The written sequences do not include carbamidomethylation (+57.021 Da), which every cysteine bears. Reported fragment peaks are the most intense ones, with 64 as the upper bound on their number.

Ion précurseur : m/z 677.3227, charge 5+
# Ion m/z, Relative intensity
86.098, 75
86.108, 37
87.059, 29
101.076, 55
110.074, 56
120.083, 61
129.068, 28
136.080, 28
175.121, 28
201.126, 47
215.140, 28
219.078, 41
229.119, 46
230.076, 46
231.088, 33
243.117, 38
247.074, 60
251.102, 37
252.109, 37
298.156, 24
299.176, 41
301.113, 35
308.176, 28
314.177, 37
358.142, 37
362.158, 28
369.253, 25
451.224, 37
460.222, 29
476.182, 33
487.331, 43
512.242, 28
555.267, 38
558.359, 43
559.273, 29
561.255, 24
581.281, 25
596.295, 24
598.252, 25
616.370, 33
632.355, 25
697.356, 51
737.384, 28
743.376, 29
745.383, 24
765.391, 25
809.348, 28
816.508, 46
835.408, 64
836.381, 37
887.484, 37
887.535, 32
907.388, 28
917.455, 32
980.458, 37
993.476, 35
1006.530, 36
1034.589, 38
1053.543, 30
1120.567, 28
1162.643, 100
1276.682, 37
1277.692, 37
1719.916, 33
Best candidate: GANDYIDMFEDTHTLFVHNQFASLEALKR
Estimated confidence: 90%
Elemental formula: C151H224N40O47S
Theoretical neutral mass: 3381.6088 Da
Precursor mass error: -9.4 ppm
Matched intensity: 29%
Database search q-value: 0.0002
Protein: Metal-dependent hydrolase (F7218_00820, A0A7K1NYB4)
Protein positions: 244-272
Neutral mass: 3381.577 Da
Peak labels:
| m/z | ion |
|---|---|
| 175.121 | y1 |
| 487.331 | y4 |
| 616.370 | y5 |
| 816.508 | y7 |
| 887.535 | y8 |
| 1034.589 | y9 |
| 1162.643 | y10 |
| 1276.682 | y11 |
| 129.068 | b2 |
| 358.142 | b4 |
| 301.113 | int(AND) |
| 86.098 | imm. L/I |
| 110.074 | imm. H |
| 120.083 | imm. F |
| 1277.692 | y11 iso1 |

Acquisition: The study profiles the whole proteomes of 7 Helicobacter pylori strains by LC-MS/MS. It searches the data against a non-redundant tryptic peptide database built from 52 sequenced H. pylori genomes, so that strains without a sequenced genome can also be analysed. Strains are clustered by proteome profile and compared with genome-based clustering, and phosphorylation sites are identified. Experimental condition: organism: Helicobacter pylori. The digestion used trypsin.